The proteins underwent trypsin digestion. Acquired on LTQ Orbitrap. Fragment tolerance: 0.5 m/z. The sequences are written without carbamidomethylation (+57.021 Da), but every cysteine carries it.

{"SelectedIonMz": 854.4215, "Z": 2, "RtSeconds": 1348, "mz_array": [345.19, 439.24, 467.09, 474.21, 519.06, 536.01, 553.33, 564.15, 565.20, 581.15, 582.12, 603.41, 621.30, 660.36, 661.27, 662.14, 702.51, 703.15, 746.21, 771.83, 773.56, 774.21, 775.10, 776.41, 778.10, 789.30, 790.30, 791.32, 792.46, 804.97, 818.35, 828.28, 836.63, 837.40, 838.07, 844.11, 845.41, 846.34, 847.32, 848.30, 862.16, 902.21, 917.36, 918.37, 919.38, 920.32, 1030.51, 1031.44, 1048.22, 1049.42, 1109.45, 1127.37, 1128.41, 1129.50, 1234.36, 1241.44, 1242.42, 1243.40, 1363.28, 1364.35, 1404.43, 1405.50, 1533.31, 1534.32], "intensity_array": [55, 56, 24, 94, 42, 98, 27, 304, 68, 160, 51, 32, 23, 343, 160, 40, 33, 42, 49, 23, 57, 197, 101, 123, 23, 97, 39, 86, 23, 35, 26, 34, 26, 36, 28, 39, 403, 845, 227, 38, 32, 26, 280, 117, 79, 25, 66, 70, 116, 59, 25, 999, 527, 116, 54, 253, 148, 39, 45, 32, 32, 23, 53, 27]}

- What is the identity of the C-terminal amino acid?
  Arginine (R)

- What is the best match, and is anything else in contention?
  VGFYNPLAGEGEEGLR (99%)

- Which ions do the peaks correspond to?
  * 1127.37 = y11
* 846.34 = y8
* 1128.41 = y11 isotope
* 845.41 = precursor-H2O++
* 660.36 = y6
* 564.15 = b5-NH3 or y11++
* 917.36 = y9
* 1241.44 = y12
* 847.32 = y8 isotope
* 774.21 = b7-NH3
* 581.15 = b5
* 1242.42 = y12 isotope
* 776.41 = y14++
* 918.37 = y9 isotope
* 775.10 = b7-NH3 isotope
* 789.30 = y7
* 474.21 = y4
* 791.32 = b7
* 919.38 = b9
* 1031.44 = b10-NH3
* 439.24 = a4
* 345.19 = y3
* 1234.36 = b12
* 582.12 = b5 isotope
* 790.30 = y7 isotope
* 804.97 = y15++
* 828.28 = y8-H2O
* 920.32 = b9 isotope
* 1109.45 = y11-H2O
* 467.09 = b4
* 621.30 = y12++
* 792.46 = b7 isotope

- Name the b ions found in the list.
  b4, b5, b7, b9 and b12.